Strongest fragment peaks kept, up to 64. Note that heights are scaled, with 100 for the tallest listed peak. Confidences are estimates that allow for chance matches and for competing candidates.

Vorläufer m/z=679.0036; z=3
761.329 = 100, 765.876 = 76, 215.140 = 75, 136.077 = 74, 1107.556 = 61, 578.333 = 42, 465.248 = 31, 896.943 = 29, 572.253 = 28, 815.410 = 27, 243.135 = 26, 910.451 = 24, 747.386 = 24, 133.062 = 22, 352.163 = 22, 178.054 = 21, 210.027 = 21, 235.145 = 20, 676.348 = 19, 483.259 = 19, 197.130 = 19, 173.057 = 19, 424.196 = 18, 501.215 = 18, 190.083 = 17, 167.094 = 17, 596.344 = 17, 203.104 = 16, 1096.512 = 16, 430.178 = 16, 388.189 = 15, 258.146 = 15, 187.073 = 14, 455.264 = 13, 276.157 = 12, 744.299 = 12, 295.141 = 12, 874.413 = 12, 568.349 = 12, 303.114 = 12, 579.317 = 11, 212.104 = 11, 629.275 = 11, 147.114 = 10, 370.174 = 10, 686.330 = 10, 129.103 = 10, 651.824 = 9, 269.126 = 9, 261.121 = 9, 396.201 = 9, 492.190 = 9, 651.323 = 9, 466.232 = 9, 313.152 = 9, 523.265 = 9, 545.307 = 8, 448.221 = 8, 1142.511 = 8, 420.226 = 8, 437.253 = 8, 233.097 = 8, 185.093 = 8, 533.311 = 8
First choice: EIYVGATH(+57.02)PVFC(+57.02)GSAIEK
Probability: 0.40
Runners-up: anything else [0.60]
Peak identities:
mz,ion
129.103,y1-H2O
136.077,Imm-Y
147.114,y1
215.140,a2
243.135,b2
258.146,y2-H2O
276.157,y2
388.189,b3-H2O
424.196,int GATH(+57.02)
651.323,y11++
651.824,y11++ isotope
765.876,y14++
815.410,y15++
896.943,y16++
910.451,b8-H2O
1107.556,y10

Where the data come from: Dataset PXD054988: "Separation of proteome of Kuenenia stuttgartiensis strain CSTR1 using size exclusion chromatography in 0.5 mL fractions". This sample is of Candidatus Kuenenia stuttgartensis origin. French press lysis, SEC (Superdex 200, 100 mM ammonium bicarbonate), GAPDH internal standard, DTT/IAA, trypsin digestion, C18 desalting, nano-LC-MS/MS on Orbitrap Fusion, 60 min gradient. Experimental condition: run type: fraction series; strain: CSTR1; material: cell extract; extract: size exclusion fraction F17 (0.5 mL); fraction: F17. Cleaved with trypsin. Which instrument and fragmentation? Orbitrap Fusion and HCD.